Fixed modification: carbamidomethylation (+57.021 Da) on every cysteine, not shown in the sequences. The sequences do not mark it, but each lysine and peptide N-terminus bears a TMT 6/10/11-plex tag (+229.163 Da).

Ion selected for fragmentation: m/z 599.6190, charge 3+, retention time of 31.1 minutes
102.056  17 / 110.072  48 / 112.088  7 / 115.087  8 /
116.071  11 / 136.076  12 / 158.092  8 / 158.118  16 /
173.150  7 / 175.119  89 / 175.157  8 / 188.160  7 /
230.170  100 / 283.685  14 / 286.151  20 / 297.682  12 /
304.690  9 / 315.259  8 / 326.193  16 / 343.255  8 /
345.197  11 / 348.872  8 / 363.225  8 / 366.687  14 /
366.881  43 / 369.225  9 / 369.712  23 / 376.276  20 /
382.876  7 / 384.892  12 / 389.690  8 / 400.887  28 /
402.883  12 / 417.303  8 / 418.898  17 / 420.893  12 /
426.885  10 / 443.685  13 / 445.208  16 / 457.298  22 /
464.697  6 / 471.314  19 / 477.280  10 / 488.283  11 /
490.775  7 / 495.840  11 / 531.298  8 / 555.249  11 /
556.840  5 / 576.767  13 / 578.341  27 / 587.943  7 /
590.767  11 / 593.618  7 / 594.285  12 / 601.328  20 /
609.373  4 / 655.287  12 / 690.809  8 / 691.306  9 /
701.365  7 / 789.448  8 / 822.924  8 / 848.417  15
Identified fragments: 230.170 [intact tag]; 175.119 [y1]; 110.072 [Imm-H]; 457.298 [b3]; 286.151 [y2-H2O]; 102.056 [Imm-E]; 326.193 [b5^2]; 445.208 [b7^2]; 655.287 [b11^2]; 136.076 [Imm-Y]; 297.682 [b4^2]; 555.249 [b9^2]; 590.767 [b10^2]; 488.283 [y4]; 691.306 [b12^2 M+1]; 315.259 [a1]; 343.255 [b1]; 158.092 [y1-NH3]; 690.809 [b12^2]; 593.618 [p-H2O^3]; 112.088 [Imm-R-NH3]
Peptide matches:
1) IGGHGAEYGAEALER plus a calcium ion in place of two protons (+37.947 Da), site not determined - 0.90
Precursor neutral mass: 1795.835 Da

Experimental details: Species sampled: Mus musculus. Recorded for this sample: strain: C57BL/6 background; material: tibialis anterior muscle; health: mixed: healthy and Duchenne muscular dystrophy models; multiplexed genotypes: wild type, mdx, mdx52 (3 mice each); fraction: IEF fraction 69. Protease: trypsin. Fragmentation by HCD; spectra measured on Q Exactive.